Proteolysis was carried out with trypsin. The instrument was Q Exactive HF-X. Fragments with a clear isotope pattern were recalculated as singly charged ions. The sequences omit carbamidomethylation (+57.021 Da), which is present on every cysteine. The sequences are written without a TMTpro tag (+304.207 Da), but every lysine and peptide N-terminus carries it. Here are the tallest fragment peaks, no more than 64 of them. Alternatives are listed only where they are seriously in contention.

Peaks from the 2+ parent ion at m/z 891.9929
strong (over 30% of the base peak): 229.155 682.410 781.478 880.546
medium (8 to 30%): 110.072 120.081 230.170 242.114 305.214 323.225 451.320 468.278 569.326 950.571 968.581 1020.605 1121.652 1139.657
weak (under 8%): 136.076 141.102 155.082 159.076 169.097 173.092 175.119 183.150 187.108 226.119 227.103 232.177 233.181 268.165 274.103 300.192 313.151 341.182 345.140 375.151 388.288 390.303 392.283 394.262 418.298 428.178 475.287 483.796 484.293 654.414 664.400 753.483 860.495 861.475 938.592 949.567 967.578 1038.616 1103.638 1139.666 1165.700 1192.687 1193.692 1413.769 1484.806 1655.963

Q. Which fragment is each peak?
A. y2 (229.16), y3 (300.19), b1 (468.28), b2 (569.33), b3 (682.41), b4 (781.48), b5 (880.55), b6 (967.58), b7 (1038.62), b8 (1139.67), b3-H2O (664.40), b6-H2O (949.57), b7-H2O (1020.61), b8-H2O (1121.65), b9-H2O (1192.69), a3 (654.41), a4 (753.48), AP-CO internal (141.10), AT-H2O internal (155.08), SA internal (159.08), AP internal (169.10), AT internal (173.09), VS internal (187.11), ASD internal (274.10), ASDA internal (345.14), TASD internal (375.15), imm(Y) (136.08), tag ion (305.21)

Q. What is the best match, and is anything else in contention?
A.
1. YTIVVSATASDAAPL [99%]

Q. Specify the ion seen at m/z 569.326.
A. The ion observed at m/z 569.326 is b2. It represents the first 2 residues (YT), charge 1+.

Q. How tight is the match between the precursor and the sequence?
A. The calculated m/z equals 891.9941; accordingly, the error equals -1.3 ppm.